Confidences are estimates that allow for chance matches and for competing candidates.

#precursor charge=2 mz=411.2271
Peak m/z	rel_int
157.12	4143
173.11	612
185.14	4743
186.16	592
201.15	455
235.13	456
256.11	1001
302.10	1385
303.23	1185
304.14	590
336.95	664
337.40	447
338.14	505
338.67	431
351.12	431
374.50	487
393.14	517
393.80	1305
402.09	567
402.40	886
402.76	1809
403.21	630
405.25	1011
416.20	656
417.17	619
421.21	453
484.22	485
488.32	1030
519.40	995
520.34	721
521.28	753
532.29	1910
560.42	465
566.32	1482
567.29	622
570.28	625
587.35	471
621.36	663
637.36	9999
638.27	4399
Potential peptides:
- AIADLYR - moderate
Precursor neutral mass: 820.440 Da
Assigned peaks:
566.32: y4
637.36: y5
185.14: b2
256.11: b3
484.22: b5
157.12: a2
402.40: precursor-H2O++
567.29: y4 13C
638.27: y5 13C

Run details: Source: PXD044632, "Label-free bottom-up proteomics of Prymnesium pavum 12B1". The sample derives from Prymnesium parvum. Experimental condition: strain: 12B1; material: lyophilized cell pellet; extract: tryptic peptides (urea/SDS lysate). Enzymatic digestion was performed using trypsin. Fragmentation: CID; instrument: Orbitrap Fusion. Fragment masses are of low resolution, good to about 0.5 m/z.